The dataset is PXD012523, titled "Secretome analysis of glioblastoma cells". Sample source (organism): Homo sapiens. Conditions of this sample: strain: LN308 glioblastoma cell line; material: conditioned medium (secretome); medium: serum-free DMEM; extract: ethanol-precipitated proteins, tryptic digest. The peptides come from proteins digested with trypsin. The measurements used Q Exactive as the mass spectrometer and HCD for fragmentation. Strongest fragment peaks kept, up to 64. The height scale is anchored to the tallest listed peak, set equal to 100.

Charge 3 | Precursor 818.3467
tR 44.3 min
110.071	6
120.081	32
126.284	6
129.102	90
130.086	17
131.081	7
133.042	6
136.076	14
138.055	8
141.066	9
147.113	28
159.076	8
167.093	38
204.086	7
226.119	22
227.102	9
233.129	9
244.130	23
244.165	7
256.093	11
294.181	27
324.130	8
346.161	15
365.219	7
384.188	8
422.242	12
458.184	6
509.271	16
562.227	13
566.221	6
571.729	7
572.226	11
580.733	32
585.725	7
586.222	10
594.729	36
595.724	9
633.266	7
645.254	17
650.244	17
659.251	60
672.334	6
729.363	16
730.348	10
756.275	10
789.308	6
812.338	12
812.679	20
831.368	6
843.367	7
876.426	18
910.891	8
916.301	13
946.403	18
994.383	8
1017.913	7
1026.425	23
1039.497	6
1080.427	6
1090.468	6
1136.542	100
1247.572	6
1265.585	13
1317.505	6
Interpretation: GTDKC[+57.0215]AC[+57.0215]SNH[+57.0215]EPYFGYSGAFK
Posterior probability: 0.90
Mods: carbamidomethylation on C5, carbamidomethylation on C7 and carbamidomethylation on H10; Monoisotopic mass: 2452.0212 Da; Intensity explained: 76%; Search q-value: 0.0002; Protein: Serotransferrin (TF, Q29443); Protein positions: 196-216; Neutral mass: 2452.018 Da; Order not fixed by the main ion series: G1-T2, C7-N9
What each peak is:
110.071	immonium H
120.081	immonium F
129.102	y1-H2O
130.086	y1-NH3
131.081	a2
133.042	immonium C(cam)
136.076	immonium Y
141.066	b2-H2O
147.113	y1
159.076	b2
227.102	EP internal
244.130	DK internal
256.093	b3-H2O
294.181	y2
324.130	H[+57.0215]E internal
365.219	y3
384.188	b4-H2O
422.242	y4
509.271	y5
562.227	b5
585.725	b10-H2O^2
586.222	b10-NH3^2
594.729	b10^2
633.266	b6
650.244	b11-H2O^2
659.251	b11^2
672.334	y6
729.363	y7
789.308	b13^2
812.338	precursor-H2O^3
812.679	precursor-NH3^3
876.426	y8
910.891	y15^2
946.403	y16^2
994.383	b9
1017.913	y17-NH3^2
1026.425	y17^2
1039.497	y9
1080.427	b19^2
1090.468	y18^2
1136.542	y10
1247.572	y11-H2O
1265.585	y11
1317.505	b11